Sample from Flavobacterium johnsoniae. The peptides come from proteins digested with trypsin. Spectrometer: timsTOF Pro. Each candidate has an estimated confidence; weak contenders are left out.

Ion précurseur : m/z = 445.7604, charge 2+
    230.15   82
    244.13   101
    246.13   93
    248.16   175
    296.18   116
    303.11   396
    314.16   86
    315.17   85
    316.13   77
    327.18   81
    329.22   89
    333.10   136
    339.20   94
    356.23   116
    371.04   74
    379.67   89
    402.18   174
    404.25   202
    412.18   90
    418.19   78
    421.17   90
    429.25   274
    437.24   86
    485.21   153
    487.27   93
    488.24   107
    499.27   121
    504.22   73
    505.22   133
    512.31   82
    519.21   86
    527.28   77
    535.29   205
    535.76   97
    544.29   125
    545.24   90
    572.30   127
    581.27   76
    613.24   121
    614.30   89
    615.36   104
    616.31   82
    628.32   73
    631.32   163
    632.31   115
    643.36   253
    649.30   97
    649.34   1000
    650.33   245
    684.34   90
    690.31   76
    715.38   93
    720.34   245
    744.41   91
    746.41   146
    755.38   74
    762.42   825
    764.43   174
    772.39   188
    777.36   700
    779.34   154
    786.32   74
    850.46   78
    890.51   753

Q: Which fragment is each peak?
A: {"y2": 248.16, "y4": 404.25, "y5": 535.29, "y6": 649.34, "y7": 762.42, "b3": 356.23, "b4": 487.27, "b5": 544.29, "b6": 643.36, "b7": 744.41, "y2-H2O": 230.15, "y3-H2O": 329.22, "y6-H2O": 631.32, "y6-NH3": 632.31, "b3-NH3": 339.20, "a6": 615.36, "p-NH3++": 437.24, "p": 890.51, "int. NMG": 303.11, "int. NMGV": 402.18}

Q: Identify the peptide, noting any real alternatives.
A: KINMGVTK, 99%

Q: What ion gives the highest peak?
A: mz=649.34; ion=y6; description=the last 6 residues (NMGVTK), charge 1+

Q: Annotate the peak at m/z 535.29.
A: At m/z 535.29 the ion is y5, which denotes the last 5 residues (MGVTK), charge 1+.